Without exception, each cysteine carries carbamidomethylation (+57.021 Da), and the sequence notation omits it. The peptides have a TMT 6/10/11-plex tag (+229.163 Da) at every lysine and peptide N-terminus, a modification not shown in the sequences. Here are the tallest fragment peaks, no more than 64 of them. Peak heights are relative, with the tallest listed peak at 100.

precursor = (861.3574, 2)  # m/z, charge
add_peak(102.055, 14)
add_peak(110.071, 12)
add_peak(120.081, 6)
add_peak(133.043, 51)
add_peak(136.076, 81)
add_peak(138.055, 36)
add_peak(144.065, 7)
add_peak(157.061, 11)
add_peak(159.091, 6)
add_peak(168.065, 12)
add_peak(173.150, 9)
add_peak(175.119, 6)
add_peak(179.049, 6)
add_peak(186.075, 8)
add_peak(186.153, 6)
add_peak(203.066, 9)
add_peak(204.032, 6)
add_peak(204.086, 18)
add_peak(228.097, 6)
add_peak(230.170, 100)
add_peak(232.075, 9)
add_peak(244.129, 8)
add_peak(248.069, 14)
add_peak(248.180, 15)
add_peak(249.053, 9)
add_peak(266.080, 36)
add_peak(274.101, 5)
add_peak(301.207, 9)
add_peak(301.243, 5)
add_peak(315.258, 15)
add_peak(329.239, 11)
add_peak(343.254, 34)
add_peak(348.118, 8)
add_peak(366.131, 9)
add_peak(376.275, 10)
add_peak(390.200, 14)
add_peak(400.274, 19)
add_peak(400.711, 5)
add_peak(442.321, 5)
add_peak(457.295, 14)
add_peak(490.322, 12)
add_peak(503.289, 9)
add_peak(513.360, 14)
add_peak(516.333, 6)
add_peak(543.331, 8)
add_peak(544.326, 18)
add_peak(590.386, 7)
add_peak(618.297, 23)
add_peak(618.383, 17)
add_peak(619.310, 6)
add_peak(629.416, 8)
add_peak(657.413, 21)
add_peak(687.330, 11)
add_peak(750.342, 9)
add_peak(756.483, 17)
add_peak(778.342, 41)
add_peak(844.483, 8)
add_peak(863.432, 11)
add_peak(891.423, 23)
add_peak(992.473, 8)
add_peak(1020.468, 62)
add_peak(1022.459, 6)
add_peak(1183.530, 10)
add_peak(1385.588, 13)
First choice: CIDCLEYSDACS
Confidence: firm
Modifications: only the fixed ones
Molecular formula: C66[13C]4H109N16[15N]O27S3
Share of listed intensity explained: 50%
Cleavages seen: 8 of 11
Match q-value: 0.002
Species: Equus caballus
Precursor neutral mass: 1720.700 Da
Cleavage: one end was not made by the enzyme
Residues whose order the peaks leave open: D3-C4, S8-D9, C11-S12
Identified fragments: y2 +CS (266.080), b1 +C (390.200), b2 +I (503.289), b4 +DC (778.342), b5 +L (891.423), b6 +E (1020.468), b7 +Y (1183.530), b9 +SD (1385.588), y2-H2O (248.069), a4 (750.342), a5 (863.432), a6 (992.473), internal SDA (274.101), internal YSD-H2O (348.118), internal YSD (366.131), imm(E) (102.055), imm(C(cam)) (133.043), imm(Y) (136.076), intact tag (230.170)

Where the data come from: The analysed material came from Equus caballus. The sample: material: saliva; mixed conditions: acute abdominal disease and healthy horses with pooled internal standard. Proteins were digested with trypsin. The data come from Q Exactive Plus.